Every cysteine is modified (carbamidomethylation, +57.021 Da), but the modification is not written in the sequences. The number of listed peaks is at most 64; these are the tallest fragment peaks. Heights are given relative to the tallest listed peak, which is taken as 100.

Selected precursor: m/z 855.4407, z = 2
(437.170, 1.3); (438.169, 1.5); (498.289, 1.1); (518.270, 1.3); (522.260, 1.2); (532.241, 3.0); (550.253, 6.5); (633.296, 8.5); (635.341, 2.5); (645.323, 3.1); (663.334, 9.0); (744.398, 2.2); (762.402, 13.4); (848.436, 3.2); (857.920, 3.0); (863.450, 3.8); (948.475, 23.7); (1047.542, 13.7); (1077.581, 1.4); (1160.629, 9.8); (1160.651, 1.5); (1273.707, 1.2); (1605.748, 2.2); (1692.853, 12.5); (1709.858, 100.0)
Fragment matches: 518.270 [y4], 633.296 [y5], 948.475 [y7], 1047.542 [y8], 1160.629 [y9], 1273.707 [y10], 437.170 [b4], 550.253 [b5], 663.334 [b6], 762.402 [b7], 863.450 [b8], 1077.581 [b9], 532.241 [b5-H2O], 645.323 [b6-H2O], 744.398 [b7-H2O], 635.341 [a6]
Putative peptide: GTYDILVTK(hib)DNQTR
ID confidence: highly likely
Error: +2.1 ppm
Explained intensity: 45%
Bond coverage: 7 of 13
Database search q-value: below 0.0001
Protein: cAMP-dependent protein kinase type II-alpha regulatory subunit (Prkar2a, P12367)
Protein's organism: Mus musculus
Observed mass: 1708.867 Da
Order not shown by the fragments: G1-D4, N11-R14

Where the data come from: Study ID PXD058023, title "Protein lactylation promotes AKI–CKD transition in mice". The sample originates from Mus musculus. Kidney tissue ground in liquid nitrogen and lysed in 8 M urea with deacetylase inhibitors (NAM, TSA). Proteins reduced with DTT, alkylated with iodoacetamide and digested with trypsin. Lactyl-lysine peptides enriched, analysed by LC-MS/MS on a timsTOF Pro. Cleaved with trypsin. Measured on timsTOF Pro. Note that fragments of known charge are reported as if singly charged.